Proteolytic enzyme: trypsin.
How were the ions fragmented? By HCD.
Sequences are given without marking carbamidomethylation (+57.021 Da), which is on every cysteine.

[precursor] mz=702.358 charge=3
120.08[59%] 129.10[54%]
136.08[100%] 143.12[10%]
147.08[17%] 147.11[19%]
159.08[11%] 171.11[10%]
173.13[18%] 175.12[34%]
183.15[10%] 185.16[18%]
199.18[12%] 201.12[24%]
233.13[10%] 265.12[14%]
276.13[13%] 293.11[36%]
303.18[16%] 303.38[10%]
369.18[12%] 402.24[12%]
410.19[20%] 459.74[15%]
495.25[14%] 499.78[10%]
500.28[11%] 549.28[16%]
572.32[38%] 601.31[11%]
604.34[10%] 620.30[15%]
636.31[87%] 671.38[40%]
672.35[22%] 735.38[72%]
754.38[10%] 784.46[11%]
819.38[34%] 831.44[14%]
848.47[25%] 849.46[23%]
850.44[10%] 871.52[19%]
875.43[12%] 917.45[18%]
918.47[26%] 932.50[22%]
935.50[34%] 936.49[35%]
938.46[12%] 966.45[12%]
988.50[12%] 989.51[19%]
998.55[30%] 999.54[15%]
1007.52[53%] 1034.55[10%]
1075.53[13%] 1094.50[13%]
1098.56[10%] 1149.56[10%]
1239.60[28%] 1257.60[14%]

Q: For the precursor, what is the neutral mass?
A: 2104.052 Da, calculated as (m/z − 1.00728) × 3.

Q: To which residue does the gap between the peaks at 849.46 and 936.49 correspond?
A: The difference is 87.03, which corresponds to serine (S), residue mass 87.03.

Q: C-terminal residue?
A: R (arginine).

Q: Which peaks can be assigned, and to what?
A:
immonium Y: 136.08
int. AS: 159.08
int. SL-CO: 173.13
y1: 175.12
int. SL: 201.12
y2: 303.18
y3: 402.24
b10-H2O²⁺: 459.74
b11-H2O²⁺: 495.25
y4: 549.28
y5-CH4SO: 572.32
b6: 604.34
b13-H2O²⁺: 620.30
y5: 636.31
y6-CH4SO: 671.38
y6: 735.38
y7-CH4SO: 784.46
b9-H2O: 831.44
y7: 848.47
b9: 849.46
b10-H2O: 918.47
y8: 935.50
b10: 936.49
b11-H2O: 989.51
b11: 1007.52
y9: 1098.56
b13-H2O: 1239.60
b13: 1257.60

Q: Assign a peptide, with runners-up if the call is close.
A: KGYLAASSASAYSLVSM(ox)VQR
Probability: 90%
Alternative assignments: nothing close

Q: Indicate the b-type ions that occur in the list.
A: b6, b9, b10, b11 and b13.